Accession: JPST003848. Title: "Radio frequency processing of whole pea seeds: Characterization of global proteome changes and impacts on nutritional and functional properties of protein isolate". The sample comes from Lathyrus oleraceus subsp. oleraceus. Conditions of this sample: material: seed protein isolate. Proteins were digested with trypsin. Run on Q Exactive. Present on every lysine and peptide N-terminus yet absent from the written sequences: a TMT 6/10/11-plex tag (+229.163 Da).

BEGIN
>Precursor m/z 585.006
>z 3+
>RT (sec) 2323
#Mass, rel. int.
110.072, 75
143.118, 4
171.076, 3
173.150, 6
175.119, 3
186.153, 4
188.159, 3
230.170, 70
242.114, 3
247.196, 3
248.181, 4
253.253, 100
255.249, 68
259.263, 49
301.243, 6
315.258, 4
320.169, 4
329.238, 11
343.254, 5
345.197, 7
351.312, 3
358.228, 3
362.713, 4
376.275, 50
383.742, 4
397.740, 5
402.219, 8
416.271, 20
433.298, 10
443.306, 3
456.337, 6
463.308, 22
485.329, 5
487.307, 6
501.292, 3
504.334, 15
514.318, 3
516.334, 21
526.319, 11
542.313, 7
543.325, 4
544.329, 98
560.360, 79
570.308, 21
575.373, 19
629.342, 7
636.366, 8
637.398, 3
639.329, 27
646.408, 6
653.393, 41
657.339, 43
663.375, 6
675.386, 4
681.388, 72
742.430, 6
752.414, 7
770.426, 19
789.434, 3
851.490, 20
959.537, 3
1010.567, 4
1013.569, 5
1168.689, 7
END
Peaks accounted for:
544.329 b3+
560.360 y3+
110.072 immonium H
681.388 b4+
230.170 intact tag
376.275 y1+
653.393 a4+
463.308 y2+
516.334 a3+
851.490 b6+
416.271 b2+
329.238 b1+
526.319 b3-H2O+
301.243 a1+
663.375 b4-H2O+
397.740 b5++
675.386 y4+
959.537 y7+
789.434 y5+
Ranked matches:
1. VSQHLGLNDPSK (prob. 99%)
Elemental formula: C71[13C]8H131N19[15N]2O23
Calculated monoisotopic mass: 1751.9936 Da
Explained intensity: 54%
Bond coverage: 11 of 11
Species: Pisum sativum
Neutral mass: 1751.996 Da
Probably co-isolated: DGPASLM[Oxidation]TSAAQK [z=3] - b2+ 402.219, y2+ 504.334, b4+ 570.308, y3+ 575.373, y4+ 646.408, b5+ 657.339, b6+ 770.426